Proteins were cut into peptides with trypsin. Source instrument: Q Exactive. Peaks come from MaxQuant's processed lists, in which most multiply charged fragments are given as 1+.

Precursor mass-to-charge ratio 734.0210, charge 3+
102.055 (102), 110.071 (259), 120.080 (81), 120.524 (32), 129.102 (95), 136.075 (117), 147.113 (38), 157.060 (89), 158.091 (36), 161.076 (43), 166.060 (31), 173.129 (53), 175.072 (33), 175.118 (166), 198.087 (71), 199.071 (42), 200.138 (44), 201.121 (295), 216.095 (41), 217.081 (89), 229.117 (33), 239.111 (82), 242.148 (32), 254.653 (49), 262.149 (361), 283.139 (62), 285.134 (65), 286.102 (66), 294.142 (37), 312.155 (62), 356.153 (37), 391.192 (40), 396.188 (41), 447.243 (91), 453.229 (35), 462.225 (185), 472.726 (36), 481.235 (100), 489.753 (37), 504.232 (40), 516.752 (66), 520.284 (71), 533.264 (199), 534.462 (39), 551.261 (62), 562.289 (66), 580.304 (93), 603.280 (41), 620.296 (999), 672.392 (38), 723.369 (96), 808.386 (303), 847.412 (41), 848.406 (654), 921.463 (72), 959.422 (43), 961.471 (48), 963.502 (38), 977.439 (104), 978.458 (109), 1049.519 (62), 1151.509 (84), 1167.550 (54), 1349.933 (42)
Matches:
1. LEHTVNNLGASSEN(deam)LSAAESR | high
Elemental formula: C89H146N28O37 | Calculated mass: 2199.0404 Da | Mass error: +0.4 ppm | Bonds covered: 14 of 20 | Measured neutral mass: 2199.041 Da | Stretches of unproven order: L1-T4, N14-L15
Assignments: y1+ (175.118), y2+ (262.149), y3+ (391.192), y4+ (462.225), y5+ (533.264), y6+ (620.296), y8+ (848.406), y9+ (977.439), y11+ (1151.509), b4+ (481.235), b5+ (580.304), b7+ (808.386), b8+ (921.463), b9++ (489.753), b10+ (1049.519), y1-NH3+ (158.091), y6-NH3+ (603.280), y9-H2O+ (959.422), b5-H2O+ (562.289), b7-NH3++ (396.188), b9-NH3+ (961.471), b10-NH3++ (516.752), SS-H2O internal (157.060), TV-CO internal (173.129), SS internal (175.072), GAS-H2O internal (198.087), SE-H2O internal (199.071), TV internal (201.121), GAS internal (216.095), SE internal (217.081), N(deam)L internal (229.117), HT internal (239.111), LGA internal (242.148), imm. E (102.055), imm. H (110.071)